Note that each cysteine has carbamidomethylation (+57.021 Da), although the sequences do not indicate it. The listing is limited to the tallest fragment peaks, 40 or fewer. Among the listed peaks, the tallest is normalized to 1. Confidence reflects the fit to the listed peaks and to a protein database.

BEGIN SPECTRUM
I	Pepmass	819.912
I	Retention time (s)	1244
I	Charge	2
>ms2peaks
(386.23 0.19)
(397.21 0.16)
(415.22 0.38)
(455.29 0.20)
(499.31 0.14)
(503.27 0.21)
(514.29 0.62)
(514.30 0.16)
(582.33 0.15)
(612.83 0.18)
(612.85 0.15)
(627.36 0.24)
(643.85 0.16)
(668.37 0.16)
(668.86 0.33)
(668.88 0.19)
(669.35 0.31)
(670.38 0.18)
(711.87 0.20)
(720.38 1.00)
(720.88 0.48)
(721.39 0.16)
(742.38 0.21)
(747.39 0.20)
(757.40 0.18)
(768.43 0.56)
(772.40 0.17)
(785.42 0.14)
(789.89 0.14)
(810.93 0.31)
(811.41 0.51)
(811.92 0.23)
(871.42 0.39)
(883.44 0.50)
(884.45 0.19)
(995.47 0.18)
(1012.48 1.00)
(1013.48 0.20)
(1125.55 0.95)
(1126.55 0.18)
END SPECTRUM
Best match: AQSQVLEDVSQAARH (firm, 99%)
Modified residues: none
Chemical formula: C67H111N23O25
Share of listed intensity explained: 63%
Cleavages seen: 9 of 14
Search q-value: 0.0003
Organism: Homo sapiens
Observed mass: 1637.809 Da
Order taken from the database: A1-Q2, S3-Q4, Q11-R14
Fragment ions: {"b4-H2O": 397.21, "b4": 415.22, "b5": 514.29, "y5": 582.33, "y11++": 612.83, "b6": 627.36, "y6": 669.35, "y13++": 720.38, "b14++": 742.38, "y7": 768.43, "p-H2O++": 810.93, "b8": 871.42, "y8": 883.44, "y8 isotope": 884.45, "y9-NH3": 995.47, "y9": 1012.48, "y9 isotope": 1013.48, "y10": 1125.55, "y10 isotope": 1126.55}

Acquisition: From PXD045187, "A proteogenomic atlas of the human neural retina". Source species: Homo sapiens. Sample details: material: neural retina; clinical group: healthy (no visual impairment). The enzyme used for digestion was chymotrypsin. The instrument in this experiment was timsTOF Pro 2. Fragment tolerance: 0.5 m/z.